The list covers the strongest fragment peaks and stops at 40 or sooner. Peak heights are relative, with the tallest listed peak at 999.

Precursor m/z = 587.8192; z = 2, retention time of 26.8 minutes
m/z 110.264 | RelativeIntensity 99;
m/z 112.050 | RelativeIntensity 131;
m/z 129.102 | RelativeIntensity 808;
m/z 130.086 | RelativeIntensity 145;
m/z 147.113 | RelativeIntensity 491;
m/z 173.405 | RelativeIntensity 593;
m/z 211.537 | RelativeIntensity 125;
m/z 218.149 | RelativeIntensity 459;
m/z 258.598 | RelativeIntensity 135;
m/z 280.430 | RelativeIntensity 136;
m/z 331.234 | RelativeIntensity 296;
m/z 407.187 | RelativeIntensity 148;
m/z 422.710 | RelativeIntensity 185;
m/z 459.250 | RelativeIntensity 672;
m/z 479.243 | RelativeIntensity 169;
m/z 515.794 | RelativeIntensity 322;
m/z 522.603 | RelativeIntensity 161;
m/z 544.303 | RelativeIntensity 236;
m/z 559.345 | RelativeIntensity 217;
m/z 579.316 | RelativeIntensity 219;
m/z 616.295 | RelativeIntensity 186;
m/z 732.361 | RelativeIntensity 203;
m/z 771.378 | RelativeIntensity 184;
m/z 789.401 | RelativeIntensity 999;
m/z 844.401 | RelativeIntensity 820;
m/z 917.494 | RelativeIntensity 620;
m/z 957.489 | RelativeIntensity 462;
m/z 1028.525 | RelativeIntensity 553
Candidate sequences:
- SGLKDDVELAK, 99%
Modifications: none
Formula: C50H87N13O19
Calculated mass: 1173.6241 Da
Bond coverage: 8 of 10
Species: Ferrimicrobium acidiphilum
Neutral mass: 1173.624 Da
Order not fixed by the main ion series: V7-E8
Marked peaks: 129.102 [y1-H2O], 130.086 [y1-NH3], 147.113 [y1], 218.149 [y2], 331.234 [y3], 422.710 [b8++], 459.250 [y8++], 479.243 [b9++], 515.794 [y9++], 544.303 [y10++], 559.345 [y5], 616.295 [b6], 789.401 [y7], 844.401 [b8], 917.494 [y8], 957.489 [b9], 1028.525 [b10]

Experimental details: Origin (species): Ferrimicrobium acidiphilum DSM 19497. The sample: strain: DSM 19497; material: cells. Cleaved with trypsin. The measurements used Orbitrap Fusion as the mass spectrometer and HCD for fragmentation.